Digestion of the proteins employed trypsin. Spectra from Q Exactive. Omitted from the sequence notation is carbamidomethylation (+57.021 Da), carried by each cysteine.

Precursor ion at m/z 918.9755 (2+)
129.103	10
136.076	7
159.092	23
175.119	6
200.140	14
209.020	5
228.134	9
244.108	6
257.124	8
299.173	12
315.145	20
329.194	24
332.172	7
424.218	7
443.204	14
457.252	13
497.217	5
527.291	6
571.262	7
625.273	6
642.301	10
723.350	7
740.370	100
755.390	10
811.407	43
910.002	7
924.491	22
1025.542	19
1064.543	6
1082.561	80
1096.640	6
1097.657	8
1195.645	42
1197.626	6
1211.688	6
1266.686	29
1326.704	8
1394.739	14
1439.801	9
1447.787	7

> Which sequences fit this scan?
AGWQQALGTLAPGEQPGR
Assignment confidence: 99%
Not ruled out: n/a

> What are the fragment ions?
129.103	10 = ?
136.076	7 = ?
159.092	23 = immonium W
175.119	6 = y1
200.140	14 = ?
209.020	5 = ?
228.134	9 = ?
244.108	6 = internal-GW
257.124	8 = internal-QQ
299.173	12 = ?
315.145	20 = b3
329.194	24 = y3
332.172	7 = ?
424.218	7 = ?
443.204	14 = b4
457.252	13 = y4
497.217	5 = ?
527.291	6 = ?
571.262	7 = b5
625.273	6 = b6-17
642.301	10 = b6
723.350	7 = y7-17
740.370	100 = y7
755.390	10 = b7
811.407	43 = y8
910.002	7 = ?
924.491	22 = y9
1025.542	19 = y10
1064.543	6 = y11-18
1082.561	80 = y11
1096.640	6 = ?
1097.657	8 = ?
1195.645	42 = y12
1197.626	6 = ?
1211.688	6 = ?
1266.686	29 = y13
1326.704	8 = ?
1394.739	14 = y14
1439.801	9 = ?
1447.787	7 = ?

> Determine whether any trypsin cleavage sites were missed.
No missed sites.

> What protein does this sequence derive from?
DUF2875 domain-containing protein (WL73_10875, A0A119M9B6, Burkholderia ubonensis), residues 376 to 393 (not unique: other genes encoding it, 1).

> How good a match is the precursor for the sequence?
Expected m/z 918.9712; deviation +4.7 ppm.